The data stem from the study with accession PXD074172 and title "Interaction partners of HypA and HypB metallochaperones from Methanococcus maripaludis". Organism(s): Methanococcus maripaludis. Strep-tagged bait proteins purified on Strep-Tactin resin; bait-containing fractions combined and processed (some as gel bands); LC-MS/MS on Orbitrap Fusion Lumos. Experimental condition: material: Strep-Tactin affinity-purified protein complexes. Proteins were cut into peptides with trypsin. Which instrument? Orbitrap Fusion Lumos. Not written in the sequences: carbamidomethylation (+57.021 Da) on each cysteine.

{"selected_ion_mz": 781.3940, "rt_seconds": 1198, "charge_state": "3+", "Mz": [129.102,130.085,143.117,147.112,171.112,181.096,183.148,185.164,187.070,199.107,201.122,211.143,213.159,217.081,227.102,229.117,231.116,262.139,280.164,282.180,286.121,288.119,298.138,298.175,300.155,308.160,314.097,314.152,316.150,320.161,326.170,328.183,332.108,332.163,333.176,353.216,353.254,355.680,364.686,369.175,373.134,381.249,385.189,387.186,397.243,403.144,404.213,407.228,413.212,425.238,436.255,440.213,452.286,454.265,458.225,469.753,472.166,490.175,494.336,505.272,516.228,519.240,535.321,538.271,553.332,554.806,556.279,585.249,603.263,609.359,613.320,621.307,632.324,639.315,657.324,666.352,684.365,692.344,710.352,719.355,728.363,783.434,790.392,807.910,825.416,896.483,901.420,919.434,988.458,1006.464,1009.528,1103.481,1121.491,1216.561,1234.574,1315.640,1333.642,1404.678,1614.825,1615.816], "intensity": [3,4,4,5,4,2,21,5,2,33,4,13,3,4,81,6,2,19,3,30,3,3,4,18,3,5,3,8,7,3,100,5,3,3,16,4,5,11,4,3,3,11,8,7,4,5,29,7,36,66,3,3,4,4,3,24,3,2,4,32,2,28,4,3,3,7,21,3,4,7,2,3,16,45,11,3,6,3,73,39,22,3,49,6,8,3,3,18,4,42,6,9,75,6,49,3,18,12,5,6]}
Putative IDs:
#1 [Delta:H(2)C(2)]-EAVVMTAPIAVLDSEASLDAADK | 90%
Mods: an acetaldehyde adduct on the N-terminus
Monoisotopic mass: 2341.1723 Da
Precursor mass error: -5.2 ppm
Matched intensity: 85%
Neutral mass: 2341.160 Da
Residues whose order the peaks leave open: E1-A2
Marked peaks: y1-H2O = 129.102, y1-NH3 = 130.085, AV-CO internal = 143.117, y1 = 147.112, AV internal = 171.112, PI-CO internal = 183.148, VL-CO internal = 185.164, DA internal = 187.070, a2 = 199.107, SL internal = 201.122, PI internal = 211.143, VL internal = 213.159, SE internal = 217.081, b2 = 227.102, LD internal = 229.117, VM internal = 231.116, y2 = 262.139, API internal = 282.180, SEA internal = 288.119, a3 = 298.175, LDA internal = 300.155, b3-H2O = 308.160, DSE-H2O internal = 314.097, VMT-H2O internal = 314.152, y3-NH3 = 316.150, b3 = 326.170, VLD internal = 328.183, DSE internal = 332.108, VMT internal = 332.163, y3 = 333.176, APIA internal = 353.216, DAAD internal = 373.134, PIAV internal = 381.249, y4-NH3 = 387.186, a4 = 397.243, DSEA internal = 403.144, y4 = 404.213, b4-H2O = 407.228, b4 = 425.238, PIAVL internal = 494.336, y5 = 519.240, b5-H2O = 538.271, b5 = 556.279, PIAVLD internal = 609.359, y6 = 632.324, b6-H2O = 639.315, b6 = 657.324, b7-H2O = 710.352, y7 = 719.355, b7 = 728.363, y8 = 790.392, y16²⁺ = 807.910, b8 = 825.416, y9-H2O = 901.420, y9 = 919.434, y10-H2O = 988.458, y10 = 1006.464, b10 = 1009.528, y11-H2O = 1103.481, y11 = 1121.491, y12-H2O = 1216.561, y12 = 1234.574, y13-H2O = 1315.640, y13 = 1333.642, y14 = 1404.678, y16 = 1614.825, y16 13C = 1615.816